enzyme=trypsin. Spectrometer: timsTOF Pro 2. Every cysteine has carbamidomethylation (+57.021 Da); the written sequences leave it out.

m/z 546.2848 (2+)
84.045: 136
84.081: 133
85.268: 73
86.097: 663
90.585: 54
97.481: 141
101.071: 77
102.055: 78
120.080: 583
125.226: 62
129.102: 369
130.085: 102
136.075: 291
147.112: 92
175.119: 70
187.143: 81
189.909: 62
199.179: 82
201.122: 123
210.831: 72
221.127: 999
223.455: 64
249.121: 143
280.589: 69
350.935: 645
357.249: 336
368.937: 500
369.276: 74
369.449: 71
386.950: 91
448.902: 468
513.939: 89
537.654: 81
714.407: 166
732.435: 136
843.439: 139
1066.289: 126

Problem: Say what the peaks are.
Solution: {"y1 +K": 147.11, "y3 +PL": 357.25, "y6 +EVE": 714.41, "y7 +E": 843.44, "b2 +TF": 249.12, "y1-H2O": 129.10, "y1-NH3": 130.09, "a2": 221.13, "Imm-E-H2O": 84.05, "Imm-K-NH3": 84.08, "Imm-L/I": 86.10, "Imm-E": 102.06, "Imm-F": 120.08}

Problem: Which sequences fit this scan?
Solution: TFEEVEPLK (almost certain)

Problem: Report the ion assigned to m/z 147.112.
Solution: m/z 147.112 = y1; the last residue (K), charge 1+.

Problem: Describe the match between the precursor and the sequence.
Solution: The theoretical value, m/z 546.2846, yields a relative error of +0.4 ppm.